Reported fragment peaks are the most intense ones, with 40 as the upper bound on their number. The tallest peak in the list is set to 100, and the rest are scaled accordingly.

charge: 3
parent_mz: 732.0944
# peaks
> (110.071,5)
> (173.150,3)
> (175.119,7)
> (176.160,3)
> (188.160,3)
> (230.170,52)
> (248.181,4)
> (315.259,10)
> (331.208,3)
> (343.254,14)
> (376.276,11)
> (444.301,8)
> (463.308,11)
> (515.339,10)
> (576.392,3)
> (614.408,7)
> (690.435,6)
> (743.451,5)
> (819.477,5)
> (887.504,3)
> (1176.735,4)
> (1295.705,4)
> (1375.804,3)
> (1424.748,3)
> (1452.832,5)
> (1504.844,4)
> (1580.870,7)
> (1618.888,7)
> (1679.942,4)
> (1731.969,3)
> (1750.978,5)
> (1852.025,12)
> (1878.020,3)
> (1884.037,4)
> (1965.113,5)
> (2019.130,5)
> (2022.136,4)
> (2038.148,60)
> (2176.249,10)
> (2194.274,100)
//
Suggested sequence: [+229.1629]-LTAVEGSMK[+229.1629]ENISK[+229.1629] (0.99)
Modifications: a TMT 6/10/11-plex tag on the N-terminus, a TMT 6/10/11-plex tag on K9 and a TMT 6/10/11-plex tag on K14
Chemical formula: C87[13C]12H171N20[15N]3O29S
Monoisotopic mass: 2193.2647 Da
Precursor mass error: -1.5 ppm
From protein: Enhancer of mRNA-decapping protein 4 (EDC4, Q6P2E9)
Residues: 1074-1087
Species: Homo sapiens
Observed mass: 2193.261 Da
Order not shown by the fragments: G6-S7
Fragment matches:
376.276: y1
463.308: y2
576.392: y3
690.435: y4
819.477: y5
1176.735: y6
1580.870: y10
1679.942: y11
1750.978: y12
1852.025: y13
343.254: b1
444.301: b2
515.339: b3
614.408: b4
743.451: b5
887.504: b7
1375.804: b9
1504.844: b10
1618.888: b11
1731.969: b12
315.259: a1
2194.274: precursor
230.170: intact tag

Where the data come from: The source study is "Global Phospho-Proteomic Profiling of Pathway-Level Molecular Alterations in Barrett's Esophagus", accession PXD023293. Derived from Homo sapiens. Experimental condition: material: esophageal biopsy; multiplexed: Barrett's esophagus, paired adjacent normal and non-Barrett's control biopsies. The protein sample was treated with trypsin for digestion. Measured on Q Exactive HF-X. Fragment peaks have been charge-reduced to 1+ wherever their charge could be determined.